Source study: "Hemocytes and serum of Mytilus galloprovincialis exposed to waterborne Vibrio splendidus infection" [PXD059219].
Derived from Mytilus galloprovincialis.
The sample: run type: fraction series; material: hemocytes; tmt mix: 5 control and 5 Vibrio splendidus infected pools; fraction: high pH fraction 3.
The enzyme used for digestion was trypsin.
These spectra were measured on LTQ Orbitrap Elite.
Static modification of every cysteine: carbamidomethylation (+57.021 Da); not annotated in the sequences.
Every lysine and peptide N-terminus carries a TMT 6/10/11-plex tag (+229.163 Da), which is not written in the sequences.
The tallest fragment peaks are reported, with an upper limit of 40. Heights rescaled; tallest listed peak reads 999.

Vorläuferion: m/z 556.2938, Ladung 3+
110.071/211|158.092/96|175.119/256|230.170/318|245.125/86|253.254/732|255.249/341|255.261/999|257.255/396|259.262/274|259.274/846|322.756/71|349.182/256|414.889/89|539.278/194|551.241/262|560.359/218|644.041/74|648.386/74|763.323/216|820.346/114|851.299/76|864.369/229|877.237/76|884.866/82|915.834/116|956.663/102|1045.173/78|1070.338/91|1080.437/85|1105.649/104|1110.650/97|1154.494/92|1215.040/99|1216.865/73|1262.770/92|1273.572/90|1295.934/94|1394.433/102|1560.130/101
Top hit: KTDTPDSDSSR
Estimated probability: 99%
Theoretical neutral mass: 1665.8575 Da; Precursor mass error: +1.2 ppm; Explained intensity: 23%; Protein's organism: Mytilus galloprovincialis; Observed mass: 1665.860 Da; Stretches of unproven order: T2-D3, P5-D6, S7-D8
Ions assigned:
y1 +R 175.119
y3 +SS 349.182
y5 +SD 551.241
y7 +PD 763.323
y8 +T 864.369
y10 +TD 1080.437
y1-NH3 158.092
y2-NH3 245.125
intact tag 230.170